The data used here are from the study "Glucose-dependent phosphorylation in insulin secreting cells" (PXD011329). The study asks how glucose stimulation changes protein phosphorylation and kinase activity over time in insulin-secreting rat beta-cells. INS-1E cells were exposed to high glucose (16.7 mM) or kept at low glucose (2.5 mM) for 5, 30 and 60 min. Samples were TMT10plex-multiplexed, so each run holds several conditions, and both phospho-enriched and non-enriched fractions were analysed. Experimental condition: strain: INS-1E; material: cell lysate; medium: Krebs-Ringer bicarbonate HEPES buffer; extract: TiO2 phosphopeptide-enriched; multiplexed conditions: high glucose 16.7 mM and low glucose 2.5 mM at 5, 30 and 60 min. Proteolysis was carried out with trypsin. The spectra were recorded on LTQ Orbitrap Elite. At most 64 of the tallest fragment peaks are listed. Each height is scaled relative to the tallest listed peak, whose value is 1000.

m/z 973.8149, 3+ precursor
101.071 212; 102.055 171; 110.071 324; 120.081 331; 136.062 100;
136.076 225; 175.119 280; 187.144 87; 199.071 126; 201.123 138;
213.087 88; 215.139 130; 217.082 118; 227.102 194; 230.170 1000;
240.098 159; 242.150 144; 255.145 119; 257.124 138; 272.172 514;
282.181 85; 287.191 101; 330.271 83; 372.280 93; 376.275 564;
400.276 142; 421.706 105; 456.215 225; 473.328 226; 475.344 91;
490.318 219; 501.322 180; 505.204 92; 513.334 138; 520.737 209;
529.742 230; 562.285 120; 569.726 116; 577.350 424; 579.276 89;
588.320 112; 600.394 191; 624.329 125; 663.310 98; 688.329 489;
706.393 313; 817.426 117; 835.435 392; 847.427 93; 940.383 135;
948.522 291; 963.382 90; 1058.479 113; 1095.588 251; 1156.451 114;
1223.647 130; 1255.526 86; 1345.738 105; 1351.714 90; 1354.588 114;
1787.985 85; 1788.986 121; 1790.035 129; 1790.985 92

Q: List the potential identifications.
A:
* [+229.1629]-M[+15.9949]NAGS[+79.9663]PGSEVVTLQQFLEESNK[+229.1629] - 99%

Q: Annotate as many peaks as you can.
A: 101.07 is immonium Q, 102.06 is immonium E, 120.08 is immonium F, 230.17 is cleaved tag, 376.28 is y1, 490.32 is y2, 562.29 is b3, 577.35 is y3, 688.33 is b5-H3PO4, 706.39 is y4, 817.43 is y5-H2O, 835.44 is y5, 940.38 is b7, 948.52 is y6, 1058.48 is b9-H3PO4, 1095.59 is y7, 1156.45 is b9, 1223.65 is y8, 1255.53 is b10, 1351.71 is y9, 1354.59 is b11

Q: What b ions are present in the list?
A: b3, b7, b9, b10 and b11.

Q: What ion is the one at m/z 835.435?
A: m/z 835.435 is assigned as y5, that is, the last 5 residues (EESNK), charge 1+.